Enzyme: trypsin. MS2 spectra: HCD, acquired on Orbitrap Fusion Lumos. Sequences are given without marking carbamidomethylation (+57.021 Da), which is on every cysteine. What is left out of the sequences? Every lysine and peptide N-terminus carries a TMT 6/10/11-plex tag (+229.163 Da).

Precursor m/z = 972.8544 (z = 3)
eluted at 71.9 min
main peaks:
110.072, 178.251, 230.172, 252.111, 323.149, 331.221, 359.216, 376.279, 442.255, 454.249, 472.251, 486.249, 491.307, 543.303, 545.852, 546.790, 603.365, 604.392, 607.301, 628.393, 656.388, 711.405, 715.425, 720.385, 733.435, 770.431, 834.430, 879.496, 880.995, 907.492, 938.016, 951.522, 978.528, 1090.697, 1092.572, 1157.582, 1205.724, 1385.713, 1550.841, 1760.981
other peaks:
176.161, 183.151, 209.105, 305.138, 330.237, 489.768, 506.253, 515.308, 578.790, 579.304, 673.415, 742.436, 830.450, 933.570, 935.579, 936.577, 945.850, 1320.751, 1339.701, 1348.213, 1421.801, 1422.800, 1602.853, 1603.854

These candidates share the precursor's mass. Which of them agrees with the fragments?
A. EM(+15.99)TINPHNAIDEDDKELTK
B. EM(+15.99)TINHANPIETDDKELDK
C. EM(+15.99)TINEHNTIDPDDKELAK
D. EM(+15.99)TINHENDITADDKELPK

Best fit: B
Number of matched b and y ions: 7 for A, 23 for B, 6 for C and 7 for D.

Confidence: 0.99
Peak labels:
110.072: Imm-H
209.105: int. HA
230.172: intact tag
252.111: int. NH
323.149: int. NHA
331.221: a1
359.216: b1
376.279: y1
442.255: b2-CH4SO
486.249: b6 2+
491.307: y2
506.253: b2
543.303: b3-CH4SO
545.852: y5 2+
578.790: b8 2+
579.304: a3
603.365: y6 2+
604.392: y3
607.301: b3
656.388: b4-CH4SO
711.405: y8 2+
715.425: y4-H2O
720.385: b4
733.435: y4
770.431: b5-CH4SO
834.430: b5
880.995: y11 2+
907.492: b6-CH4SO
938.016: y12 2+
951.522: prec-CH4SO 3+
978.528: b7-CH4SO
1090.697: y5
1092.572: b15 2+
1205.724: y6
1320.751: y7
1421.801: y8
1422.800: y8 isotope
1550.841: y9
1760.981: y11